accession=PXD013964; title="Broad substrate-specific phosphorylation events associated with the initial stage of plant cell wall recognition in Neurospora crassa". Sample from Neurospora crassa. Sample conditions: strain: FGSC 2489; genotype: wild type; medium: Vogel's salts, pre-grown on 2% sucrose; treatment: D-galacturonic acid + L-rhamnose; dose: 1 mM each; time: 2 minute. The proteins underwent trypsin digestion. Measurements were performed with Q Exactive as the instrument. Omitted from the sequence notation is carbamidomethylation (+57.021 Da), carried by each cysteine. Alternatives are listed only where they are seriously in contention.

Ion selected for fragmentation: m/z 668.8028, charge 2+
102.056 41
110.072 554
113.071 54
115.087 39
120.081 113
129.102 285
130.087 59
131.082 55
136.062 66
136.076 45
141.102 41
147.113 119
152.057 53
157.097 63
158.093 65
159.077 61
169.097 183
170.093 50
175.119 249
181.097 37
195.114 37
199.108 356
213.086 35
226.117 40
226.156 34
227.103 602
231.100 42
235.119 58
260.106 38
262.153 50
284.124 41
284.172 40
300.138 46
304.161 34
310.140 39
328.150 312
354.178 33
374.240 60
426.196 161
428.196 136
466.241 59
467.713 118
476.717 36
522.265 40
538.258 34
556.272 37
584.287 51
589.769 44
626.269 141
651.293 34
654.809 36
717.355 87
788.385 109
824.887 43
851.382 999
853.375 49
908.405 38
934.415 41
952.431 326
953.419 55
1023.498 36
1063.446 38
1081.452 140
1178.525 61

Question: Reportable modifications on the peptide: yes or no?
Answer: No, none.

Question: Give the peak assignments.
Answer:
m/z 175.119: y1 +R
m/z 262.153: y2 +S
m/z 466.241: y4 +GF
m/z 626.269: y5 +C
m/z 851.382: y7 +PQ
m/z 426.196: y7++
m/z 952.431: y8 +T
m/z 476.717: y8++
m/z 1178.525: y10 +PE
m/z 589.769: y10++
m/z 159.077: b2 +GT
m/z 158.093: y1-NH3
m/z 934.415: y8-H2O
m/z 467.713: y8-H2O++
m/z 1063.446: y9-H2O
m/z 131.082: a2
m/z 310.140: internal TPE-H2O
m/z 328.150: internal TPE
m/z 102.056: immonium E
m/z 120.081: immonium F

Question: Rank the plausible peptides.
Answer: GTPETPQCGFSR
Confidence in the match: secure, 99%

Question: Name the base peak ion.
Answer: Assignment for m/z 851.382: y7, i.e. the last 7 residues (PQCGFSR), charge 1+.

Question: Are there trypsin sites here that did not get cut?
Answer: The peptide contains none.

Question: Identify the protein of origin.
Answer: Monothiol glutaredoxin-5, mitochondrial (NCU04098, Q1K6V6), residues 63 to 74.

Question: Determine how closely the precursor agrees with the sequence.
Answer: Referenced to the computed m/z of 668.8012, the error is +2.5 ppm.